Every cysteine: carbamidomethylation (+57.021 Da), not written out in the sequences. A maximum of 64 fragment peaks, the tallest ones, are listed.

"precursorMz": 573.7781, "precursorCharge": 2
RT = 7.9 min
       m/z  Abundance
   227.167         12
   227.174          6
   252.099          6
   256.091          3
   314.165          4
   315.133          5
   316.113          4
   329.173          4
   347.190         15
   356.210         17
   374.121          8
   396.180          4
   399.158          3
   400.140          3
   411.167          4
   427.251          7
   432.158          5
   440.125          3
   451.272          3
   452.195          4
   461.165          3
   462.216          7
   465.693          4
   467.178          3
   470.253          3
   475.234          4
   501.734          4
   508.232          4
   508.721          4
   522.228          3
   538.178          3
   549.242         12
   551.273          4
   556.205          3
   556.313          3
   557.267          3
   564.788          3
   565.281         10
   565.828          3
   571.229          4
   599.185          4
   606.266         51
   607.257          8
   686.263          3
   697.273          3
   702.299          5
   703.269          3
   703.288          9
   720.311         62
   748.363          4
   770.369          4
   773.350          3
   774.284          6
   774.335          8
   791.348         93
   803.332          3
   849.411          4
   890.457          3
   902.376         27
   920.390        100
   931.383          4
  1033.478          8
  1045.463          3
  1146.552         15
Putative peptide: LLEANGSDEAK 0.99
Modified residues: none
Explained intensity: 70%
Precursor neutral mass: 1145.542 Da
Stretches of unproven order: E9-K11
Peak assignments:
347.190: y3
462.216: y4
549.242: y5
606.266: y6
720.311: y7
791.348: y8
396.180: y8^2
920.390: y9
1033.478: y10
227.174: b2
356.210: b3
427.251: b4
702.299: y7-18
703.288: y7-17
902.376: y9-18
508.232: y10-18^2
508.721: y10-17^2
1146.552: p
316.113: internal DEA

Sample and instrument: Proteins were cut into peptides with trypsin.